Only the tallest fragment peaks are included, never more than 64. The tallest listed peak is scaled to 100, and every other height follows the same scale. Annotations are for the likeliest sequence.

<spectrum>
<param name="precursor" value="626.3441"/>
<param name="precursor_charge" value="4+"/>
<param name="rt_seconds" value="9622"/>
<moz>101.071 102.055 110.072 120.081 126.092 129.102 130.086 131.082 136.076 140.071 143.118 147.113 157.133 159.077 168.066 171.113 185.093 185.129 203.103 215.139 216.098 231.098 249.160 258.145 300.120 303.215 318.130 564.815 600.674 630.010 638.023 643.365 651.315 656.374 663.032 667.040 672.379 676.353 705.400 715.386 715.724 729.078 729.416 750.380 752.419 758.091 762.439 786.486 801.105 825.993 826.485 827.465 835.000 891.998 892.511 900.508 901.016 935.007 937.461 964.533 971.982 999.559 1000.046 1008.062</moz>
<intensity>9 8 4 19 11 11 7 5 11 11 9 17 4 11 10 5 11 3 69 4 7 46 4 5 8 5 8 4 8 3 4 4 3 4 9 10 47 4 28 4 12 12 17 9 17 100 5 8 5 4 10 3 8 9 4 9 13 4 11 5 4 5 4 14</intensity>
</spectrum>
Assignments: {"101.07": "Q immonium", "102.06": "E immonium", "129.10": "y1-H2O", "130.09": "y1-NH3", "131.08": "internal-SA-CO", "143.12": "internal-AV-CO", "147.11": "y1", "159.08": "internal-SA", "171.11": "internal-AV", "203.10": "a2", "216.10": "internal-SQ", "231.10": "b2", "258.15": "internal-SAV", "300.12": "b3-H2O", "303.22": "y2", "318.13": "b3", "600.67": "y15(3+)", "643.37": "y16(3+)", "672.38": "y17(3+)", "705.40": "y18(3+)", "729.08": "y19(3+)", "729.42": "y19(3+) 13C", "758.09": "y20(3+)", "786.49": "y6", "801.11": "y21(3+)", "825.99": "y14-H2O(2+)", "826.49": "y14-NH3(2+)", "835.00": "y14(2+)", "892.00": "y15-NH3(2+)", "900.51": "y15(2+)", "901.02": "y15(2+) 13C", "999.56": "y17-NH3(2+)", "1008.06": "y17(2+)"}
Peptide call: TESAVSQMQSVIELGRVIRDRK
Reliability: secure, 99%
Next best: none found
Chemical formula: C104H184N34O35S | Calculated mass: 2501.3384 Da | Backbone bonds with an ion: 11 of 21 | Protein match: Isoleucine--tRNA ligase, cytoplasmic (IARS1, P41252) | Position in protein: 818-839 | Organism: Homo sapiens | Neutral mass: 2501.347 Da | Residues whose order the peaks leave open: Q9-R16, V17-D20

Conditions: The biological material was derived from Homo sapiens. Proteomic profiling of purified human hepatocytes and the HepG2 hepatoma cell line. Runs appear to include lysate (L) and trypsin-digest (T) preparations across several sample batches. Sample details: method: Q Exactive, LC-MS/MS. The peptides result from digestion with trypsin. The fragmentation method was HCD.